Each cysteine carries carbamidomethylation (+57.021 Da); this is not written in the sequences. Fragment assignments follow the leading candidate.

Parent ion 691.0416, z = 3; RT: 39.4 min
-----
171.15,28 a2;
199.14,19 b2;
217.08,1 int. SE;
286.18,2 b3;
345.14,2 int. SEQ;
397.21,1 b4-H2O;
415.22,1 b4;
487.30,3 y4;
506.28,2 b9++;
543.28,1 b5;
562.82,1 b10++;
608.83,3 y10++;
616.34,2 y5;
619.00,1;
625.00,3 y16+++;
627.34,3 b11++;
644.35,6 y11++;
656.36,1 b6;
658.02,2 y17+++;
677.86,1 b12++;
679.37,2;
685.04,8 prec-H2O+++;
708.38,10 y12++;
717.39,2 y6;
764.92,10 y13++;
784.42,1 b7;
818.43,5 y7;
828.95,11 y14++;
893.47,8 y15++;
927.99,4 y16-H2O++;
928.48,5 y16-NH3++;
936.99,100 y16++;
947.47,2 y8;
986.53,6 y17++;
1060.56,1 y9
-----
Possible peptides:
1) VVSEQLQARLETTEAQLR	confident, 99%
Mods: none; Molecular formula: C87H151N27O31; Monoisotopic mass: 2070.1069 Da; Mass error: -1.9 ppm; Bonds covered: 14 of 17; Measured neutral mass: 2070.103 Da; Residues the ladder does not order: A15-R18

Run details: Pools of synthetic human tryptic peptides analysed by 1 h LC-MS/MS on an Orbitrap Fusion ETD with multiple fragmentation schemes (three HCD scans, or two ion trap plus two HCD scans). Sample details: run type: standard. The fragmentation method was HCD. Sample: chemically synthesised peptides.